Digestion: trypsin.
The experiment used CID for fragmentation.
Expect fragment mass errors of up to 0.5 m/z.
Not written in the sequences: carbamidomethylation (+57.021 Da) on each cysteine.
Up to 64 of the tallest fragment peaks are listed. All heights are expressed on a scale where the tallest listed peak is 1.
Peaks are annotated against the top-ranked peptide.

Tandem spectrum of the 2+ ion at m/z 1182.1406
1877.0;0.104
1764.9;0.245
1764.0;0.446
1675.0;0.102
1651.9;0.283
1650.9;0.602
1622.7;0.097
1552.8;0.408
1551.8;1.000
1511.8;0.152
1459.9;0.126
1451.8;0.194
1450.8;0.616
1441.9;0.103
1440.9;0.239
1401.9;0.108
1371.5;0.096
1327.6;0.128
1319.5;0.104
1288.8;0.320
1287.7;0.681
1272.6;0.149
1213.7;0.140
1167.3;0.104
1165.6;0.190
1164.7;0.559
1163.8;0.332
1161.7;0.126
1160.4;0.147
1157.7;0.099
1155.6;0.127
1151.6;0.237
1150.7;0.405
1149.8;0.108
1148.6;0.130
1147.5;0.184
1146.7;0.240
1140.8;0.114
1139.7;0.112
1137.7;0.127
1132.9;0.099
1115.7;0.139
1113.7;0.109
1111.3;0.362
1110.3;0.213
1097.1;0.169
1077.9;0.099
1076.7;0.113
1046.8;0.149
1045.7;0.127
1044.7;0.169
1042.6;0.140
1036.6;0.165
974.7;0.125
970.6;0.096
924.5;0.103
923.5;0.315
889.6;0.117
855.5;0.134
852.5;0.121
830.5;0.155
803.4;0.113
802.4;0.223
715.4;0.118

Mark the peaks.
* 1551.8 = y13
* 1287.7 = y11
* 1450.8 = y12
* 1650.9 = y14
* 1764.0 = y15
* 1552.8 = y13 13C
* 1150.7 = y10
* 1288.8 = y11 13C
* 923.5 = y8
* 1651.9 = y14 13C
* 1764.9 = y15 13C
* 1440.9 = b14
* 1151.6 = y10 13C
* 1451.8 = y12 13C
* 1097.1 = y20²⁺
* 1044.7 = b20²⁺ or y19-H2O²⁺
* 1036.6 = y9
* 1511.8 = b15
* 1213.7 = b12
* 1327.6 = b13
* 974.7 = y17²⁺
* 852.5 = y7
* 1076.7 = b11
* 1877.0 = y16
* 924.5 = y8 13C
* 1441.9 = b14 13C
* 1675.0 = b16

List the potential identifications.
{"GISSAAILVTYHNIAYTQALTR": "99%"}

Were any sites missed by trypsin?
None.

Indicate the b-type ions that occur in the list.
b11, b12, b13, b14, b15 and b16.

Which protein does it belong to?
Queuine tRNA-ribosyltransferase catalytic subunit 1 (CHLRE_12g558400v5, A0A2K3D5N3), residues 343 to 364.